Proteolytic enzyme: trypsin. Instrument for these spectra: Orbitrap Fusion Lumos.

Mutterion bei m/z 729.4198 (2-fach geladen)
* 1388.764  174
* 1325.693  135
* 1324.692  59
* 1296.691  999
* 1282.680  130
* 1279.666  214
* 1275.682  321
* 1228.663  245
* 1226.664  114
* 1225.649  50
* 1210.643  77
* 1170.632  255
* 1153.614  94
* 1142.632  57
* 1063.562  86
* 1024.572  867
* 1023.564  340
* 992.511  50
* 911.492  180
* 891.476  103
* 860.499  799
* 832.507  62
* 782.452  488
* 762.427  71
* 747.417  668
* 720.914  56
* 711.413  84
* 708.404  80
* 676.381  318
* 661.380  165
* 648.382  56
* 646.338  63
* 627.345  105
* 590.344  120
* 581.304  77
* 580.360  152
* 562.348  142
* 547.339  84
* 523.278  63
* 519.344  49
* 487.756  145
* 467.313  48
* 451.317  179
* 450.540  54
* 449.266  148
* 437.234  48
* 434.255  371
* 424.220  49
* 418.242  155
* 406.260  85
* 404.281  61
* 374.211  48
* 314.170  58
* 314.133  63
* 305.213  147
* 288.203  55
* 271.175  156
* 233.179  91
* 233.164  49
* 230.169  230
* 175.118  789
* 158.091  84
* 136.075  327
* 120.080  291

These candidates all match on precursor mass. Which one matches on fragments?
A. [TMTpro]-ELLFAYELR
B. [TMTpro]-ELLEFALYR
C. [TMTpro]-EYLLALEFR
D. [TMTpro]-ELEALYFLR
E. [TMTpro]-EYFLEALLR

D fits best.

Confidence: 99%
Marked peaks:
| m/z | ion |
|---|---|
| 1024.57 | y8 |
| 860.50 | b5 |
| 175.12 | y1 |
| 747.42 | b4 |
| 782.45 | y6 |
| 434.26 | b1 |
| 1023.56 | b6 |
| 136.08 | imm. Y |
| 676.38 | b3 |
| 120.08 | imm. F |
| 1170.63 | b7 |
| 911.49 | y7 |
| 271.18 | y2-NH3 |
| 418.24 | y3-NH3 |
| 305.21 | tag ion |
| 406.26 | a1 |
| 158.09 | y1-NH3 |
| 711.41 | y5 |
| 547.34 | b2 |
| 581.30 | y4-NH3 |
| 832.51 | a5 |
| 314.17 | int(LEA) |
| 1142.63 | a7 |
| 648.38 | a3 |
| 288.20 | y2 |
| 424.22 | int(LYF) |
| 519.34 | a2 |